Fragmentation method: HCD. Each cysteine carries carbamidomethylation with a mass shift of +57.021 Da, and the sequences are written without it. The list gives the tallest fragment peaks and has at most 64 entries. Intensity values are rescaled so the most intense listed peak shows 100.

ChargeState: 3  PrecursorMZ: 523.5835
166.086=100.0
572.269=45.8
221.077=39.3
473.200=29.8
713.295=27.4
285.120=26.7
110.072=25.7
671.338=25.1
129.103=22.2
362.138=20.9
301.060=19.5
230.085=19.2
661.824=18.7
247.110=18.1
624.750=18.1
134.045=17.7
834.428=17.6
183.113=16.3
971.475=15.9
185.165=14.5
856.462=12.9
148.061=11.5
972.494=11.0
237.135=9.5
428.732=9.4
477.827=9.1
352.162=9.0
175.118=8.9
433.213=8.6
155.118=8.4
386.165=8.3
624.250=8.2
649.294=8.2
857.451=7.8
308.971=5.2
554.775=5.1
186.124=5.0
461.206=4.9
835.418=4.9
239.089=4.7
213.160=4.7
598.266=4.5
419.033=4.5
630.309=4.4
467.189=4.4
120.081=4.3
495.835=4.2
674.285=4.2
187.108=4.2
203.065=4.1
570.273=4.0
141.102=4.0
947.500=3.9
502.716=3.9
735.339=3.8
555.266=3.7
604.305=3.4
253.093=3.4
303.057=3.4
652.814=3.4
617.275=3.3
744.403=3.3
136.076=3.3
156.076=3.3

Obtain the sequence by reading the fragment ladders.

Converting the precursor at m/z 523.5835 (3+) to neutral mass gives 1567.729 Da.

Here is the y series, read from the C-terminus and starting from water plus a proton (19.018):
y1 148.061: +129.043 = E
y2 285.120: +137.059 = H
y3 386.165: +101.045 = T
y4 473.200: +87.035 = S
y5 572.269: +99.069 = V
y6 671.338: +99.069 = V
y8 856.462: +185.124 = a mass that would fit G + K
y9 971.475: +115.013 = D
From: last y ion; to: whole peptide (MH+); difference: 597.26 = residues not identified by this step

b series (read from the N-terminus; start 1.007, a proton):
b2 247.110: +246.103 = a mass that would fit M(+15.99) + V
b3 362.138: +115.028 = D
b4 461.206: +99.068 = V
b5 598.266: +137.060 = H
b6 713.295: +115.029 = D

Result: [246.103]DVHD[185.124]VVSTHE, incomplete where a mass is shown.

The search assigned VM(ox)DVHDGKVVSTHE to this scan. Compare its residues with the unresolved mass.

The gap of 246.103 is VM(ox), calculated 246.104.
The gap of 185.124 is GK, calculated 185.116.
Calculated mass 1567.730 Da; observed 1567.729 Da.

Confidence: very strong, 99%
Peak annotations: y1 = 148.061, y2 = 285.120, y3 = 386.165, y4 = 473.200, y5 = 572.269, y6 = 671.338, y8 = 856.462, y8^2+ = 428.732, y9 = 971.475, y10^2+ = 554.775, y11^2+ = 604.305, y12^2+ = 661.824, y13^2+ = 735.339, b2 = 247.110, b3 = 362.138, b4 = 461.206, b5 = 598.266, b6 = 713.295, y12-H2O^2+ = 652.814, b2-CH4SO = 183.113, b6-CH4SO = 649.294, a4 = 433.213, a5 = 570.273, int. GK = 186.124, int. VS = 187.108, int. VH = 237.135, int. HD = 253.093, int. DVH = 352.162, int. DVHD = 467.189, imm. H = 110.072